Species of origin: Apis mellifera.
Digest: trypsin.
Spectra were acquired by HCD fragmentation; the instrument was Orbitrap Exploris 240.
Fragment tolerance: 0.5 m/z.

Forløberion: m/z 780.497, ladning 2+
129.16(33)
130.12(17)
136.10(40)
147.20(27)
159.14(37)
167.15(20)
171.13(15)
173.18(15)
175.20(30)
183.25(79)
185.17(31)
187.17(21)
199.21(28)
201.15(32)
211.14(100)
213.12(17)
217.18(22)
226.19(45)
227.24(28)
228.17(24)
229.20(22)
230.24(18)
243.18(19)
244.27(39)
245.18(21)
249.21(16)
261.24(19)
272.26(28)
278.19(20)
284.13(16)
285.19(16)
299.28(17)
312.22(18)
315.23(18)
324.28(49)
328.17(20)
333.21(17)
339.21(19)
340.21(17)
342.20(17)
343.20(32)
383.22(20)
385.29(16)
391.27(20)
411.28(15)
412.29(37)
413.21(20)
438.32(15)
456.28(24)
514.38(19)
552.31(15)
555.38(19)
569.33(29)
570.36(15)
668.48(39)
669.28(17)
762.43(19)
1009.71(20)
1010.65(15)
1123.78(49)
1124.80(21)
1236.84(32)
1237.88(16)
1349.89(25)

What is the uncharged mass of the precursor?
It is 1558.979 Da, since (m/z − 1.00728) × 2 gives that value.

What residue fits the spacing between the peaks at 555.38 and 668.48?
Spacing 113.10 -> leucine or isoleucine (L/I), residue mass 113.08.

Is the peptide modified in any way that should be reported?
No reportable modification.

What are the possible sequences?
PLLLNDILLVLAPR
Match confidence: almost certain, 99%
Competing matches: n/a

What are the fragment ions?
175.20: y1, 272.26: y2, 343.20: y3, 456.28: y4, 555.38: y5, 668.48: y6, 391.27: y7 2+, 1009.71: y9, 1123.78: y10, 1236.84: y11, 1349.89: y12, 211.14: b2, 324.28: b3, 438.32: y4-H2O, 762.43: b7-NH3, 183.25: a2, 1010.65: y9 13C, 1124.80: y10 13C, 1237.88: y11 13C

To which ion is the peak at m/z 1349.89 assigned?
Peak m/z 1349.89 -> y12: the last 12 residues (LLNDILLVLAPR), charge 1+.

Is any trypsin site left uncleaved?
Zero.

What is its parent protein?
Clathrin heavy chain (550716, A0A7M7RB98), residues 1416 to 1429.

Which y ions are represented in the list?
y1, y2, y3, y4, y5, y6, y7, y9, y10, y11 and y12.